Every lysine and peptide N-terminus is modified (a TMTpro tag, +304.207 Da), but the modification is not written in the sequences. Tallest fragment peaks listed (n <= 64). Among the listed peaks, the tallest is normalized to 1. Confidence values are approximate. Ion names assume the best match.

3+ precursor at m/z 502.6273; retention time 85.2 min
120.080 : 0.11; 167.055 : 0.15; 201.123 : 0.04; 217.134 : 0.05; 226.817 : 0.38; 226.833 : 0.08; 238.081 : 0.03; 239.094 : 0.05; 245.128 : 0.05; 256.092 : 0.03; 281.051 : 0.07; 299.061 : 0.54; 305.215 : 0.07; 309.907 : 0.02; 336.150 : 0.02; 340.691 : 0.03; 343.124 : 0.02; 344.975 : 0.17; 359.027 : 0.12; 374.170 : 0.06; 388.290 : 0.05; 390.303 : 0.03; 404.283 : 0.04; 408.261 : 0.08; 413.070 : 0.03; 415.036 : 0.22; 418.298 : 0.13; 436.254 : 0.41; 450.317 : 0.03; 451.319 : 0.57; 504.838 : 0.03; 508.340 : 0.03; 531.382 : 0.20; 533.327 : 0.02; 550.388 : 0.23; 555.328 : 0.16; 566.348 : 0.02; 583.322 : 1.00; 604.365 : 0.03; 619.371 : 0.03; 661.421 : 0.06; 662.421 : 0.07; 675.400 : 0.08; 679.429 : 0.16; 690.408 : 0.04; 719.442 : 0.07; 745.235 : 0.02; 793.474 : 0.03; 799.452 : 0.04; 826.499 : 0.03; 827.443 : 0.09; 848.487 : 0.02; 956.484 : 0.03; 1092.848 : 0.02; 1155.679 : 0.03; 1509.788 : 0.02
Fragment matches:
451.319 → y1 +K
550.388 → y2 +V
679.429 → y3 +E
826.499 → y4 +F
436.254 → b1 +M
583.322 → b2 +F
827.443 → b4 +PF
956.484 → b5 +E
661.421 → y3-H2O
408.261 → a1
555.328 → a2
799.452 → a4
217.134 → FP-CO internal
245.128 → FP internal
374.170 → PFE internal
120.080 → imm(F)
305.215 → cleaved tag
Proposed peptides:
1) MFPFEVK	99%
Modifications: only the fixed ones
Formula: C60[13C]14H114N10[15N]4O16S
Calculated monoisotopic mass: 1504.8609 Da
Precursor error: -0.6 ppm
Intensity explained: 51%
Bonds covered: 6 of 6

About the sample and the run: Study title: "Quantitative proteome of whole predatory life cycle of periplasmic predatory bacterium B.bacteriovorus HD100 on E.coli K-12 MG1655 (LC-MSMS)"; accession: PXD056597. The sample originates from Bdellovibrio bacteriovorus HD100. Experimental condition: strain: HD100 and K-12 MG1655; material: cell pellet; genotype: wild type; medium: Ca/HEPES buffer. Digestion enzyme: trypsin. For these measurements the instrument was Orbitrap Fusion Lumos.